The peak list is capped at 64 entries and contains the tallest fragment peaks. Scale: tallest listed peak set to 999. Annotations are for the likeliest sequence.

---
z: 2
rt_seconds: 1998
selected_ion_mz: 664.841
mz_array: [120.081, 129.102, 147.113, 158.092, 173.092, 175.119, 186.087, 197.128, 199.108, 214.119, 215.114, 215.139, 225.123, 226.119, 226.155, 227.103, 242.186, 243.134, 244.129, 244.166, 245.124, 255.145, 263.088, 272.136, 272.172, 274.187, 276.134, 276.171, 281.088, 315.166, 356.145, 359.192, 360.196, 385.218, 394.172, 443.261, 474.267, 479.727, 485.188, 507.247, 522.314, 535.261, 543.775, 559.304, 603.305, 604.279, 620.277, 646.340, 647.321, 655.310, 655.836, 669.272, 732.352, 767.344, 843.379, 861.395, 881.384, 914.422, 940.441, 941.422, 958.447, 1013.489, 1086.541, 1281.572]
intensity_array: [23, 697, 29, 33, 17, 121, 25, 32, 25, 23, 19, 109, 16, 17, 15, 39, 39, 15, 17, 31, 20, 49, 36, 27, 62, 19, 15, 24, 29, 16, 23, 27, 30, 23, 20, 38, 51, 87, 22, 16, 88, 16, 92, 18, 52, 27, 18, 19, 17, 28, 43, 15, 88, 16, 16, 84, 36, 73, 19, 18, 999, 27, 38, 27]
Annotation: y1 at 175.119; y2 at 272.172; y4 at 474.267; y5 at 603.305; y6 at 732.352; y7 at 861.395; y8 at 958.447; y8^2 at 479.727; y9 at 1086.541; y9^2 at 543.775; b2 at 243.134; y1-17 at 158.092; y2-17 at 255.145; y7-18 at 843.379; y8-18 at 940.441; y8-17 at 941.422; y9-17^2 at 535.261; b2-18 at 225.123; a2 at 215.139; p-18^2 at 655.836; int TP at 199.108; int KP at 226.155; int PE at 227.103; int LK at 242.186; int PEQ[Deamidated] at 356.145; int PEQ[Deamidated]E at 485.188
Sequence: ELKPEQ[Deamidated]ETTPR (99%)
Modified residues: deamidation on Q6
Formula: C56H93N15O22
Taxon: Homo sapiens
Residues whose order the peaks leave open: E1-L2

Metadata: The analysed material came from Homo sapiens. Sample details: clinical group: histologically normal; time: fetal; material: brain; extract: basic reversed-phase peptide fractionation; method: basic reversed-phase fractionation, LTQ Orbitrap Elite; fraction: 17. Proteins were digested with trypsin. Fragmentation was done with HCD.